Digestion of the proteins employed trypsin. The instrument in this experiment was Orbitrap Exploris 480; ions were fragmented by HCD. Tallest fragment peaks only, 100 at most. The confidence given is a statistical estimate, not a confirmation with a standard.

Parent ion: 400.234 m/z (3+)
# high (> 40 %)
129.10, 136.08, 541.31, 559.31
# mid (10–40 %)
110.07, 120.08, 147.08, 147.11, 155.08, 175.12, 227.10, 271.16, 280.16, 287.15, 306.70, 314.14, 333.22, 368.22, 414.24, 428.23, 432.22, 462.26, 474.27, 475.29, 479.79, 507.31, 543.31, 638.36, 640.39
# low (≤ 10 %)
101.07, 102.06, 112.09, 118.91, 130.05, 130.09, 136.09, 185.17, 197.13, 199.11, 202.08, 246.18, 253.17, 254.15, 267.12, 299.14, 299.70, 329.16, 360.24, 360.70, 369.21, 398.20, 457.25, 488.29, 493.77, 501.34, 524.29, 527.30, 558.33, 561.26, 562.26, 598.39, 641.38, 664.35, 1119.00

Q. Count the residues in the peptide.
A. Its length is 11 residues.

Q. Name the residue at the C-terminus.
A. Lysine, symbol K.

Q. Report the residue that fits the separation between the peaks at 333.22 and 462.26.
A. The gap comes to 129.04. The residue that fits is glutamate (E), residue mass 129.04.

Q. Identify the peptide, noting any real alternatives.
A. IVRGDVPESVK
Estimated probability: 0.99
Lower-ranked matches: none

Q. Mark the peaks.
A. {"imm. E": 102.06, "imm. R-NH3": 112.09, "y1-H2O": 129.10, "y1-NH3": 130.09, "y1": 147.11, "a2": 185.17, "internal-VP": 197.13, "internal-PE-CO": 199.11, "internal-PE": 227.10, "y2": 246.18, "b5++": 271.16, "y5++": 280.16, "internal-PES": 314.14, "internal-RGD": 329.16, "y3": 333.22, "b7-NH3++": 360.70, "b7++": 369.21, "internal-VRGD": 428.23, "y4": 462.26, "y9++": 493.77, "b5-NH3": 524.29, "b5": 541.31, "y10++": 543.31, "y5": 559.31, "b6": 640.39}